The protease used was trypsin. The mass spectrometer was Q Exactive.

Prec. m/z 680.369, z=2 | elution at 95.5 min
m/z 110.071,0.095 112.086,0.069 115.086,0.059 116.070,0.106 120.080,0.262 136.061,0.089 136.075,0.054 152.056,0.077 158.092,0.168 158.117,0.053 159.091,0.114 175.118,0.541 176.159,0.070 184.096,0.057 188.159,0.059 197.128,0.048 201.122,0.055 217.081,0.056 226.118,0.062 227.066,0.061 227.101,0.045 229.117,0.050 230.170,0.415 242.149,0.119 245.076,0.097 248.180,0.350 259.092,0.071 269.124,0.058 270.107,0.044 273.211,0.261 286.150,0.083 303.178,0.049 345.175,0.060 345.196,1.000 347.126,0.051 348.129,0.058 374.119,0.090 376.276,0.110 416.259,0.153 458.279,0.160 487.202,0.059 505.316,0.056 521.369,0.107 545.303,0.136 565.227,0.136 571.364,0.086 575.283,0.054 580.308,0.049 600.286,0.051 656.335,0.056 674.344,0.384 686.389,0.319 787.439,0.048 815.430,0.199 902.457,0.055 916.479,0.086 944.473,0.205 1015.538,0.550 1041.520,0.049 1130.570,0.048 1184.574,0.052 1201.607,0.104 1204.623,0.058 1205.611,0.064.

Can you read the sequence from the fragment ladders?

The neutral mass of the precursor (m/z 680.369, 2+) is 1358.723 Da.

We read the y series from the C-terminus, starting from water plus a proton (19.018):
y1 175.118: +156.100 = R
y2 303.178: +128.060 = Q
y3 416.259: +113.081 = L/I
y4 545.303: +129.044 = E
y5 674.344: +129.041 = E
y7 902.457: +228.113 = maybe D + L/I, or E + V, or M + P; order not shown
y8 1015.538: +113.081 = L/I
Taking the last y ion from MH+ leaves 344.19 = tentatively D, after taking off the terminal +229.16

For the b series, read from the N-terminus and start from a proton (1.007):
b1 345.196: +344.189 = tentatively D, after taking off the terminal +229.16
b2 458.279: +113.083 = L/I
b3 571.364: +113.085 = L/I
b4 686.389: +115.025 = D
b5 815.430: +129.041 = E
b6 944.473: +129.043 = E
Taking water and the last b ion from MH+ leaves 397.25 = a gap of unknown composition

These steps get as far as [344.189 Da]LLDEELQR, leaving the gaps open. I and L are not distinguished.

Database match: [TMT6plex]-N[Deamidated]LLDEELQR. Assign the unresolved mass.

344.189 Da is [TMT6plex]-N[Deamidated], whose residues add up to 344.190.
Calculated mass 1358.724 Da; observed 1358.723 Da.

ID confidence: 0.99
Peak labels:
  112.086 imm. R-NH3
  158.092 y1-NH3
  175.118 y1
  201.122 int. LD-CO
  217.081 int. DE-CO
  227.066 int. DE-H2O
  229.117 int. LD
  230.170 intact tag
  242.149 int. LQ
  245.076 int. DE
  259.092 int. EE
  286.150 y2-NH3
  303.178 y2
  345.196 b1
  374.119 int. DEE
  416.259 y3
  458.279 b2
  487.202 int. LDEE
  545.303 y4
  571.364 b3
  656.335 y5-H2O
  674.344 y5
  686.389 b4
  787.439 a5
  815.430 b5
  902.457 y7
  916.479 a6
  944.473 b6
  1015.538 y8